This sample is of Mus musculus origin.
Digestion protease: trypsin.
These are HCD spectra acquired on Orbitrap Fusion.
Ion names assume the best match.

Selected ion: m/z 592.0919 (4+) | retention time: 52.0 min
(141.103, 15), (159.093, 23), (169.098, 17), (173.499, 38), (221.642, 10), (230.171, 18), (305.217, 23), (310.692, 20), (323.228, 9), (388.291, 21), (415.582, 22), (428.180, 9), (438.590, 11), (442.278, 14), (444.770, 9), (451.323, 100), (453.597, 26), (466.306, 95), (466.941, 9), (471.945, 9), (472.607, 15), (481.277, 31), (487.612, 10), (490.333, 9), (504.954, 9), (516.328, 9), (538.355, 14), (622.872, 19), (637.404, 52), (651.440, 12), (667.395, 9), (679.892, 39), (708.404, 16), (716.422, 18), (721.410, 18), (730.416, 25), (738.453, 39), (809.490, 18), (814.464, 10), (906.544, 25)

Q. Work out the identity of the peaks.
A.
y1 451.323
y2 637.404
y3 738.453
y4 809.490
y5 906.544
b1 442.278
b1^2+ 221.642
b3^2+ 466.306
b6^2+ 622.872
b6^3+ 415.582
b7^2+ 679.892
b7^3+ 453.597
b8^2+ 730.416
b10^2+ 814.464
y2-NH3^2+ 310.692
y5-H2O^2+ 444.770
b8-H2O^2+ 721.410
internal PA-CO 141.103
internal PA 169.098
internal PTDN 428.180
internal GK[TMTpro] 490.333
imm. W 159.093
whole tag 305.217

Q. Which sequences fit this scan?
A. [TMTpro]-HGK[TMTpro]PTDNTPATWK[TMTpro]
Probability: 0.99
Could also be: none in contention

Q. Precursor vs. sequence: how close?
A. m/z calculated: 592.0916. Resulting error: +0.6 ppm.

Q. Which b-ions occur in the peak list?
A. b1, b3, b6, b7, b8 and b10.